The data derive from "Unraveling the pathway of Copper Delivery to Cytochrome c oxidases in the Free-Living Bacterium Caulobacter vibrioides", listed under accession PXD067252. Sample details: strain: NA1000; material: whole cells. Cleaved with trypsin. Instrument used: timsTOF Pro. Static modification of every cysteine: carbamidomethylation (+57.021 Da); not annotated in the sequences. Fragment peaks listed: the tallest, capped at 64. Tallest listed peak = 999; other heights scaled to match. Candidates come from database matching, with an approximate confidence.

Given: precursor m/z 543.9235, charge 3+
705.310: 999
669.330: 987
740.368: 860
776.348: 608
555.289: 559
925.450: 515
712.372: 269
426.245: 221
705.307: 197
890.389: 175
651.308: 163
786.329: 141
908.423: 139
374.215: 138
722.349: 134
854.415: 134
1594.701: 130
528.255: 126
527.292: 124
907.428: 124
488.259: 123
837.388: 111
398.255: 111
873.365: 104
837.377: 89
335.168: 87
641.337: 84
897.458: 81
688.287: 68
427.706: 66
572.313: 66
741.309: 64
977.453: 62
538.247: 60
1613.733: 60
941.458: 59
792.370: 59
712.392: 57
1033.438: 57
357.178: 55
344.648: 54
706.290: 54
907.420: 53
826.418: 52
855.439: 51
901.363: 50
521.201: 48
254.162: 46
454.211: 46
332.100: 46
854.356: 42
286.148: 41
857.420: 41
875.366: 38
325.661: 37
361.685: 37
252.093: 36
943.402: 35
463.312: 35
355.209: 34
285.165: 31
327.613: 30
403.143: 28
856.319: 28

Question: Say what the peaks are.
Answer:
254.16 → b(2)
285.17 → y(2)-H2O
286.15 → y(2)-NH3
332.10 → int. CGN
335.17 → b(6)^2
344.65 → y(6)-NH3^2
355.21 → b(3)
361.69 → b(7)-H2O^2
374.22 → y(3)
426.25 → b(4)
427.71 → b(8)^2
488.26 → y(4)
527.29 → a(5)
528.26 → y(5)-NH3
555.29 → b(5)
641.34 → a(6)
669.33 → b(6)
688.29 → y(6)-NH3
705.31 → y(6)
712.37 → a(7)
740.37 → b(7)
776.35 → y(7)
826.42 → a(8)
837.39 → b(8)-NH3
854.42 → b(8)
873.37 → y(8)-NH3
890.39 → y(8)
897.46 → a(9)
907.43 → b(9)-H2O
908.42 → b(9)-NH3
925.45 → b(9)

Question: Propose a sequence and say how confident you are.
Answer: RPTAENANACGNAQR (confidence 99%)

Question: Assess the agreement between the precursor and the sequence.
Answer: Error +3.0 ppm vs. calculated m/z 543.9219.

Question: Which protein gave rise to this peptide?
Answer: OstA-like protein (CCNA_03715, A0A0H3CDU2), residues 77 to 91.